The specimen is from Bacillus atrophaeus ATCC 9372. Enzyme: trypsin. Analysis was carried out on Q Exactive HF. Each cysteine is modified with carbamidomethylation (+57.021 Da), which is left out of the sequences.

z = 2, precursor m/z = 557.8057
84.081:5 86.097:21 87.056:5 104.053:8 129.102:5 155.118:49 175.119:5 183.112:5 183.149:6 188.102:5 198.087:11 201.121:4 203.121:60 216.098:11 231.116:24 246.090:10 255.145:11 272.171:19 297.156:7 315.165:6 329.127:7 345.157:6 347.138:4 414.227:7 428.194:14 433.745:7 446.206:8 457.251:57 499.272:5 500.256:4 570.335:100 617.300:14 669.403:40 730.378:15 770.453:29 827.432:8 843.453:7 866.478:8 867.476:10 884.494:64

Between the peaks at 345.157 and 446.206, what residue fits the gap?
Between the peaks lies a gap of 101.049, matching threonine (T), for which the residue mass is 101.048.

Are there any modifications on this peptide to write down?
Nope.

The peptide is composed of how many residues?
Its length is 10 residues.

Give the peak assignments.
175.119 [y1], 272.171 [y2], 457.251 [y4], 570.335 [y5], 669.403 [y6], 770.453 [y7], 884.494 [y8], 231.116 [b2], 345.157 [b3], 446.206 [b4], 255.145 [y2-NH3], 866.478 [y8-H2O], 433.745 [y8-H2O 2+], 428.194 [b4-H2O], 203.121 [a2], 183.112 [internal TV-H2O], 188.102 [internal NT-CO], 198.087 [internal NT-H2O], 201.121 [internal TV], 216.098 [internal NT], 246.090 [internal MN], 297.156 [internal NTV-H2O], 315.165 [internal NTV], 329.127 [internal MNT-H2O], 347.138 [internal MNT], 86.097 [imm(L/I)], 87.056 [imm(N)], 104.053 [imm(M)]

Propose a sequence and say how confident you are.
VMNTVLGQPR - 99%